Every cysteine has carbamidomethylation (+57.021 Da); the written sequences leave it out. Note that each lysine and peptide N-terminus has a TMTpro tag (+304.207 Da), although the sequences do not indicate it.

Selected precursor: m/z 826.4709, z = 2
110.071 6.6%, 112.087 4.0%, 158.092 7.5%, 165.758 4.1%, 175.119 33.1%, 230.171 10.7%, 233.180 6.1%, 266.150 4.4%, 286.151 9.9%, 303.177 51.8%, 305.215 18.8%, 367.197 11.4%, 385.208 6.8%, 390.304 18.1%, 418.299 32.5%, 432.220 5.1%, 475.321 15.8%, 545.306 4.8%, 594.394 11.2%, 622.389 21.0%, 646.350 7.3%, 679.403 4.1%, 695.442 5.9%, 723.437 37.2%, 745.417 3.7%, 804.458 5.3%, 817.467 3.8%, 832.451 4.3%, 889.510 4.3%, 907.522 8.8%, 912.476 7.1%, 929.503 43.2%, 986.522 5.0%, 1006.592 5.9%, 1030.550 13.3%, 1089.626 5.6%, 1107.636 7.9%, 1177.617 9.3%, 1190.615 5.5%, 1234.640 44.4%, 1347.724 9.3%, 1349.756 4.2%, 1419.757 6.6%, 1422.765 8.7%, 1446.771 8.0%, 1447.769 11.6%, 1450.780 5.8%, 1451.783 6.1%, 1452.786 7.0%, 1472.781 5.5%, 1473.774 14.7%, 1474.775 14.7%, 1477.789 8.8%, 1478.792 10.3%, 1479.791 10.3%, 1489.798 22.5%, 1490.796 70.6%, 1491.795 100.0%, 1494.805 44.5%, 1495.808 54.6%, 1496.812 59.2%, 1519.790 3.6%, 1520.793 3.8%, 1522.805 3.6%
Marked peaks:
ion	m/z
y1 +R	175.119
y2 +Q	303.177
y3 +E	432.220
y4 +I	545.306
y5 +T	646.350
y6 +V	745.417
y7 +S	832.451
y8 +P	929.503
y9 +T	1030.550
y10 +F	1177.617
y11 +G	1234.640
b1 +L	418.299
b2 +G	475.321
b3 +F	622.389
b4 +T	723.437
b6 +PS	907.522
b7 +V	1006.592
b8 +T	1107.636
b10 +IE	1349.756
y1-NH3	158.092
y2-NH3	286.151
y8-NH3	912.476
b6-H2O	889.510
b8-H2O	1089.626
a1	390.304
a3	594.394
a4	695.442
p-H2O^2+	817.467
int(TPSV)	385.208
R-NH3 immonium	112.087
cleaved tag	305.215
Putative peptide: LGFTPSVTIEQR
Confidence: firm, 99%
Runners-up: -
Modified residues: only the fixed ones
Theoretical neutral mass: 1650.9266 Da
Precursor error: +0.4 ppm
Cleavages seen: 11 of 11
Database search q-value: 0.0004
Source protein: Transformation/transcription domain-associated protein (TRRAP, Q9Y4A5)
Observed mass: 1650.927 Da

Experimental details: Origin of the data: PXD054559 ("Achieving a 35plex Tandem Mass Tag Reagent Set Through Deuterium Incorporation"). Sampled organism(s): Homo sapiens. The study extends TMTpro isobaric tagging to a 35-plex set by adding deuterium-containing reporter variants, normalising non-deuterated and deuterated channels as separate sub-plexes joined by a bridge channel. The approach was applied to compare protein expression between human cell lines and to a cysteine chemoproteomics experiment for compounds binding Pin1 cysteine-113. Experimental condition: material: cells. The proteins were cleaved with trypsin. Fragmentation = HCD.